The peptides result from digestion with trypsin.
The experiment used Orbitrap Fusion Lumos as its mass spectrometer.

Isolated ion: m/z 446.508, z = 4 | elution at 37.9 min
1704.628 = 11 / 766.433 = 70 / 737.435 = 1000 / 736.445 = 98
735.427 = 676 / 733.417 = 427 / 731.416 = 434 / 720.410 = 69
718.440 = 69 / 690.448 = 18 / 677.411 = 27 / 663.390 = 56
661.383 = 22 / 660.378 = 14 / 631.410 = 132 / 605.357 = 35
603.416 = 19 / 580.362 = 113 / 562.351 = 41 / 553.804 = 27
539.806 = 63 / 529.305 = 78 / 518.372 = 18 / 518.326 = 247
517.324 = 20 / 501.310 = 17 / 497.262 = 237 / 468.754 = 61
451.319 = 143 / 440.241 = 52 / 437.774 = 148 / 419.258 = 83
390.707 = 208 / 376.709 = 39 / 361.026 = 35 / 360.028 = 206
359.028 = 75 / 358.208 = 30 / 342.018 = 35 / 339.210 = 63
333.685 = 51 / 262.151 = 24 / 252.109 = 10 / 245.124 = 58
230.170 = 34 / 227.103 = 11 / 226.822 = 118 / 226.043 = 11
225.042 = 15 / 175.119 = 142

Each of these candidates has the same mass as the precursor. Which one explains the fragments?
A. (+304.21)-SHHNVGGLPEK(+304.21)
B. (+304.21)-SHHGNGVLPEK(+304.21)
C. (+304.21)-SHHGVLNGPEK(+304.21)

A: (+304.21)-SHHNVGGLPEK(+304.21). Matched b and y ions by option: 11 for A, 8 for B and 7 for C.

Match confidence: 99%
Matched peaks: b(3)++ at 333.685 | y(3)++ at 339.210 | b(4)++ at 390.707 | b(5)++ at 440.241 | y(1) at 451.319 | b(6)++ at 468.754 | b(7)++ at 497.262 | a(2) at 501.310 | b(2) at 529.305 | b(8)++ at 553.804 | y(2)-H2O at 562.351 | y(2) at 580.362 | y(3) at 677.411